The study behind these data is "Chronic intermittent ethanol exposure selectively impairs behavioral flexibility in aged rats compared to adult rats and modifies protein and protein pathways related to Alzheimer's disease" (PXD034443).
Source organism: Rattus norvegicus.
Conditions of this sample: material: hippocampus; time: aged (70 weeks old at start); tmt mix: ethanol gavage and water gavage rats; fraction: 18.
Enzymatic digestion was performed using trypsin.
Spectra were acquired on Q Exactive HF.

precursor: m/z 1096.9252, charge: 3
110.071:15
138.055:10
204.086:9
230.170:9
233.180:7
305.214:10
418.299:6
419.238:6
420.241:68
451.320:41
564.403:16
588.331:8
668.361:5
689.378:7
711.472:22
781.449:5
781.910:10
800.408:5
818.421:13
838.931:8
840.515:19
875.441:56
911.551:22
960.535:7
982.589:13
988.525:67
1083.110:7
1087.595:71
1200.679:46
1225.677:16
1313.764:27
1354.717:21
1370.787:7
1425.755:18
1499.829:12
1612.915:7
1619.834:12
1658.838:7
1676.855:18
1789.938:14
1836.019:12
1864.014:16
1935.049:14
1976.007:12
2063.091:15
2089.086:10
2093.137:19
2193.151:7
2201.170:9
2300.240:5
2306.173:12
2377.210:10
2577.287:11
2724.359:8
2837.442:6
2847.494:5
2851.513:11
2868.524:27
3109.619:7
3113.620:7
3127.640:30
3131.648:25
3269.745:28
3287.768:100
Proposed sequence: (+304.21)-DPATEGIVLIGEIGGHAEENAAEFLK(+304.21)
Assignment confidence: secure, 99%
Modified residues: a TMTpro tag on the N-terminus and a TMTpro tag on K26 | Monoisotopic mass: 3287.7535 Da | Explained intensity: 66% | Organism: Rattus norvegicus | Neutral mass: 3287.754 Da | Residues the ladder does not order: P2-A3
Matched peaks: 1087.595 is b8 | 420.241 is b1 | 988.525 is b7 | 875.441 is b6 | 1200.679 is b9 | 451.320 is y1 | 1313.764 is b10 | 711.472 is y3 | 911.551 is y5 | 1354.717 is y9 | 840.515 is y4 | 1425.755 is y10 | 1676.855 is y13 | 1864.014 is b16 | 1225.677 is y8 | 564.403 is y2 | 110.071 is imm. H | 1935.049 is b17 | 1789.938 is y14 | 982.589 is y6 | 818.421 is b5 | 1836.019 is a16 | 1499.829 is b12 | 1619.834 is y12 | 1976.007 is y16 | 2851.513 is y25-H2O | 781.910 is y11 2+ | 2089.086 is y17 | 305.214 is intact tag | 588.331 is b3 | 838.931 is y13 2+ | 689.378 is b4 | 1612.915 is b13 | 960.535 is a7 | 1370.787 is b11 | 2193.151 is b19 | 1658.838 is y13-H2O | 800.408 is b5-H2O